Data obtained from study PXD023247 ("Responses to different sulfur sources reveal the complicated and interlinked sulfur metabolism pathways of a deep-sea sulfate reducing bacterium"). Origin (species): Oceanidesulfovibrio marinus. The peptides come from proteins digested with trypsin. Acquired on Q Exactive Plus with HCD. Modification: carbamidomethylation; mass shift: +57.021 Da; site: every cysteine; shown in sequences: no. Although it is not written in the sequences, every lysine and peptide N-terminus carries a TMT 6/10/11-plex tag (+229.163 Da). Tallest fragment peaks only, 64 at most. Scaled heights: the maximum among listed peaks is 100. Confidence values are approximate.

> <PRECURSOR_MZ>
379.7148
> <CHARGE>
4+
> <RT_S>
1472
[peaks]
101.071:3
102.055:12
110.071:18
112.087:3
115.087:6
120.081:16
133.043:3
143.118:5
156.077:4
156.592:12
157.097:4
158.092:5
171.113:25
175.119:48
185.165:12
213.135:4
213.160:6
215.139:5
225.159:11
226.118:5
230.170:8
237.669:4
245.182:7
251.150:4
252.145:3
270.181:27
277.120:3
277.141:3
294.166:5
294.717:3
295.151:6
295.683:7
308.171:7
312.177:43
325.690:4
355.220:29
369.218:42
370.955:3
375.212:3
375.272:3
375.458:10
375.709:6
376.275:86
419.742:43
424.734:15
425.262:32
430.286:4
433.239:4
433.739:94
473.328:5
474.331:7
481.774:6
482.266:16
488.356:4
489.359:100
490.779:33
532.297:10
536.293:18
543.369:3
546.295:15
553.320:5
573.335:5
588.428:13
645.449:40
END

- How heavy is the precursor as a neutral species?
  1514.830 Da, calculated as (m/z − 1.00728) × 4.

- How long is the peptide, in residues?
  10 amino acid residues.

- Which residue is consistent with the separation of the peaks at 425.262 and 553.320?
  Observed difference: 128.058. Matching residue: glutamine (Q). Residue mass: 128.059.

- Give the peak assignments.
  - y(1) +R, 175.119
- y(2) +H, 312.177
- y(2)++, 156.592
- y(3) +L, 425.262
- y(3)++, 213.135
- y(4) +Q, 553.320
- y(5)++ +P, 325.690
- b(3)++ +RFG, 295.683
- b(4)++ +F, 369.218
- b(5)++ +E, 433.739
- b(6)++ +P, 482.266
- b(7)++ +Q, 546.295
- y(1)-NH3, 158.092
- y(2)-H2O, 294.166
- y(2)-NH3, 295.151
- y(4)-NH3, 536.293
- b(3)-NH3, 573.335
- b(5)-H2O++, 424.734
- precursor-H2O++++, 375.212
- precursor-NH3++++, 375.458
- int PQ, 226.118
- int LH, 251.150
- int FE, 277.120
- imm Q, 101.071
- imm E, 102.055
- imm H, 110.071
- imm R-NH3, 112.087
- imm F, 120.081
- cleaved tag, 230.170
- precursor-NH3++++ isotope, 375.709

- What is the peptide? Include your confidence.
  RFGFEPQLHR
ID confidence: firm